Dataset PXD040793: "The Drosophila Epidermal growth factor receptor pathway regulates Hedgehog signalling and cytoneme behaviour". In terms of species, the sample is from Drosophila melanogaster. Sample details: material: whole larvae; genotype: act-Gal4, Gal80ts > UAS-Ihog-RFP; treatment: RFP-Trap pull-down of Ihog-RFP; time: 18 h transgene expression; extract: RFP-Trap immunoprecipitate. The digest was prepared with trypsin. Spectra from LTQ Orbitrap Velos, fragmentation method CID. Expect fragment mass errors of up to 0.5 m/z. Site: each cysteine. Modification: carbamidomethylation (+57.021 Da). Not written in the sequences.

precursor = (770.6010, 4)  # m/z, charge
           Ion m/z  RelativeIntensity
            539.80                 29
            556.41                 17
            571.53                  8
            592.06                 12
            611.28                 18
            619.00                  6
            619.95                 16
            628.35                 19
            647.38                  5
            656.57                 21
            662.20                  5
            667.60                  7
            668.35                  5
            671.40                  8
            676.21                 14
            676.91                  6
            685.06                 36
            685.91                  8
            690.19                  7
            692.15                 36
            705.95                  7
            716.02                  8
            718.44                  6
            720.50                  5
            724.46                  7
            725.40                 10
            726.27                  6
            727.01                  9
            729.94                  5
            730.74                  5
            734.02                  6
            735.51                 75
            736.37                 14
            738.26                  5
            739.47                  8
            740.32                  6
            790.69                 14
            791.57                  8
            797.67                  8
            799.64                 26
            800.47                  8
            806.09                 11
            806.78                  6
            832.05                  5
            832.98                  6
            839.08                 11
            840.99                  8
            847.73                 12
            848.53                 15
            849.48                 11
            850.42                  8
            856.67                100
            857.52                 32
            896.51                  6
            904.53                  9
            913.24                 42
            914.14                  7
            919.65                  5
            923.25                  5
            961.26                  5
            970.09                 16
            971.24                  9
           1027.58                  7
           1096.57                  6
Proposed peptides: {"AGGSNGSNNGNN[-17.0265]NNLNQSAEAGSIENPGKPGR": "10%", "AGGSNGSNNGNNN[-17.0265]NLNQSAEAGSIENPGKPGR": "10%", "AGGSNGSNNGN[-17.0265]NNNLNQSAEAGSIENPGKPGR": "5%", "anything else": "75%"}
Same sequence; the site is what is uncertain.
Measured neutral mass: 3078.375 Da
Annotated peaks (best match): y6 at 611.28, y7 at 725.40, y11^2+ at 556.41, y12^2+ at 592.06, y13^2+ at 656.57, y14^2+ at 692.15, y15^2+ at 735.51, y16^2+ at 799.64, y17^2+ at 856.67, y18^2+ at 913.24, y19^2+ at 970.09, b17^2+ at 806.09, y20^3+ or b15^2+ at 685.06, y7 M+1 at 726.27